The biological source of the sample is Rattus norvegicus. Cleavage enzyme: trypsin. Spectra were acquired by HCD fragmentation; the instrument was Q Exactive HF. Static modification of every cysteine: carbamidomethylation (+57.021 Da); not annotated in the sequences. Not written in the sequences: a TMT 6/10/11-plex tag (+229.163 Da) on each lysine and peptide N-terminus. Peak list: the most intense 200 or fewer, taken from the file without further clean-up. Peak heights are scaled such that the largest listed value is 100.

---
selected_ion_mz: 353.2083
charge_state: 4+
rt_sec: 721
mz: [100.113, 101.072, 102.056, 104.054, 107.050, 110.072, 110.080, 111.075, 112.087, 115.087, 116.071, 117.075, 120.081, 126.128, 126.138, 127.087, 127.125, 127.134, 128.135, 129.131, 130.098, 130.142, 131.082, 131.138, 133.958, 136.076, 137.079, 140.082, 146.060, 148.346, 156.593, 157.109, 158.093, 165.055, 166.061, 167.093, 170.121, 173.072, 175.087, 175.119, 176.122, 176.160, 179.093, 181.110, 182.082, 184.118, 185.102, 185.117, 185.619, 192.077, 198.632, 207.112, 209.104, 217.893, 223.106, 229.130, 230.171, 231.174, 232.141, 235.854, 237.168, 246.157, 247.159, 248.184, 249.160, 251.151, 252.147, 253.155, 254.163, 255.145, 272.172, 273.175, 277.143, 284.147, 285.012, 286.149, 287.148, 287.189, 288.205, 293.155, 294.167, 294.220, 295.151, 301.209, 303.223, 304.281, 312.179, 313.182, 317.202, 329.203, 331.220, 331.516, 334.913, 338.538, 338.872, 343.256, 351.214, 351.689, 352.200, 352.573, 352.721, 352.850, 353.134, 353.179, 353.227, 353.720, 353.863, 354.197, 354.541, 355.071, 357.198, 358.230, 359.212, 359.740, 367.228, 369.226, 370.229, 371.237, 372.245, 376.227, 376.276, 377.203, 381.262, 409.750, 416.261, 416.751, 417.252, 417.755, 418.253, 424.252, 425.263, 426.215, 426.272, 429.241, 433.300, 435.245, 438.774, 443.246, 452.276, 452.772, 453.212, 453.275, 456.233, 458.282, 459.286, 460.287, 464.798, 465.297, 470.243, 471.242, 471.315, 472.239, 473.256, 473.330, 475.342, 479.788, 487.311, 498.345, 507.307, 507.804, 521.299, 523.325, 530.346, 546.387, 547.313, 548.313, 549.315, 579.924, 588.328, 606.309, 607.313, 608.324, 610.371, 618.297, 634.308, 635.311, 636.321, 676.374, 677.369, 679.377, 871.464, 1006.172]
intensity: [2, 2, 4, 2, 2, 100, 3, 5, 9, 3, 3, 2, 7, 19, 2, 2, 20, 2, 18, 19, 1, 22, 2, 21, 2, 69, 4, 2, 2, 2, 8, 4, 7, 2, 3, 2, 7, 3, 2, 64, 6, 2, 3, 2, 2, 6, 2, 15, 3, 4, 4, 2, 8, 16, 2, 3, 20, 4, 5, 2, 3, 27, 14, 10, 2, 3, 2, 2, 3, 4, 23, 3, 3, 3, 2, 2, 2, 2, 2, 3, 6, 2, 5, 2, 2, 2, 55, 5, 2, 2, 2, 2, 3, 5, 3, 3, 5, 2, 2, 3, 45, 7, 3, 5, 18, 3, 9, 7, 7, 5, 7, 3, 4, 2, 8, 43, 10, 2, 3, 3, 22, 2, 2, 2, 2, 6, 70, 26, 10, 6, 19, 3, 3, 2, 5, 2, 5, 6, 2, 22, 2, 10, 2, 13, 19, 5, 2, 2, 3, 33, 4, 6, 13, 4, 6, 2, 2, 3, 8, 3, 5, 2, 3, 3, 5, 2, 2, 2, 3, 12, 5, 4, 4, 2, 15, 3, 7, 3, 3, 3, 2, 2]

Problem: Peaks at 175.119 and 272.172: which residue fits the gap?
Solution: For a gap of 97.053, the match is proline (P), with residue mass 97.053.

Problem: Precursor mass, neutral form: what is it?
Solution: 1408.804 Da, from (m/z − 1.00728) × 4.

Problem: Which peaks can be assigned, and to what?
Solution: 104.054 is imm(M); 110.072 is imm(H); 111.075 is imm(H) 13C; 112.087 is imm(R-17); 126.128 is reporter; 127.125 is reporter; 127.134 is reporter; 128.135 is reporter; 129.131 is reporter; 130.142 is reporter; 131.138 is reporter; 157.109 is y1-18; 158.093 is y1-17; 175.119 is y1; 176.122 is y1 13C; 185.117 is y3^2+; 185.619 is y3^2+ 13C; 230.171 is cleaved tag; 231.174 is cleaved tag 13C; 254.163 is y2-18; 255.145 is y2-17; 272.172 is y2; 273.175 is y2 13C; 294.220 is b1^2+; 351.214 is y3-18; 359.740 is b2^2+; 369.226 is y3; 370.229 is y3 13C; 417.252 is b3^2+; 417.755 is b3^2+ 13C; 418.253 is b3^2+ 13C2; 452.772 is b4^2+; 453.275 is b4^2+ 13C; 521.299 is b5^2+

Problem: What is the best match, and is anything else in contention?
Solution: KMDAHPPR
Reliability: 99%

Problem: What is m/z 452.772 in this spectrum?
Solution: The ion at m/z 452.772 is b4^2+, corresponding to the first 4 residues (KMDA), charge 2+.

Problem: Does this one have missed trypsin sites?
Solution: n = 1; after K1.

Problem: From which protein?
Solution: Gelsolin (Gsn, Q68FP1), residues 659 to 666; it is shared, with other genes numbering 1.

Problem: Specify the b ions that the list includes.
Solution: b1, b2, b3, b4 and b5.